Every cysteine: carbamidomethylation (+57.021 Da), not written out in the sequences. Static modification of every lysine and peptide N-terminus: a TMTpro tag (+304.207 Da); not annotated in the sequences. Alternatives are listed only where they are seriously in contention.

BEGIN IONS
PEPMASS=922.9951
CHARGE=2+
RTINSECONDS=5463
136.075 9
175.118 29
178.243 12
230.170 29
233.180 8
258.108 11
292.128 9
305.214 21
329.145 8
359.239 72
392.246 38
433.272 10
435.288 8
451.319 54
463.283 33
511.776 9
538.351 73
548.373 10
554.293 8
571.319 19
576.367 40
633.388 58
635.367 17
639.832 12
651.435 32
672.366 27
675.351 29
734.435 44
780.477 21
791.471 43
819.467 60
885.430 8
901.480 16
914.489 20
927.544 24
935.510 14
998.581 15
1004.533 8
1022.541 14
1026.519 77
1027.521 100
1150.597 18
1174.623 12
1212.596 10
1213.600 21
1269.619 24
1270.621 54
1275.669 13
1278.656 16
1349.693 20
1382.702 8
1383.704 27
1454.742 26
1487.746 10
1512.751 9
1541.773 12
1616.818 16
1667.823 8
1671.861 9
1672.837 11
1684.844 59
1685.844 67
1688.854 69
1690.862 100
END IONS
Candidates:
  SALGWPQETPDLAR (secure)
Modified residues: only the fixed ones; Molecular formula: C76[13C]7H130N20[15N]2O25; Theoretical neutral mass: 1843.9753 Da; Cleavages seen: 9 of 13; Protein: Valine--tRNA ligase, mitochondrial (VARS2, Q5ST30); Species: Homo sapiens; Observed mass: 1843.976 Da
Interpreted peaks: y1 175.12, whole tag 305.21, y3 359.24, b1 392.25, a2 435.29, b2 463.28, a3 548.37, y5-NH3 554.29, y5 571.32, b3 576.37, b4 633.39, y6 672.37, a5 791.47, b5 819.47, y9 1026.52, y10 1212.60, y11 1269.62, y12 1382.70

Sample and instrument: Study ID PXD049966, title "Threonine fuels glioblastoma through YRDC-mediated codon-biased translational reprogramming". The sample was taken from Homo sapiens. Experimental condition: strain: GSC456; material: glioblastoma stem cells; health: glioblastoma; fraction: 04. Protease: trypsin. Spectra from Orbitrap Fusion Lumos, fragmentation method HCD.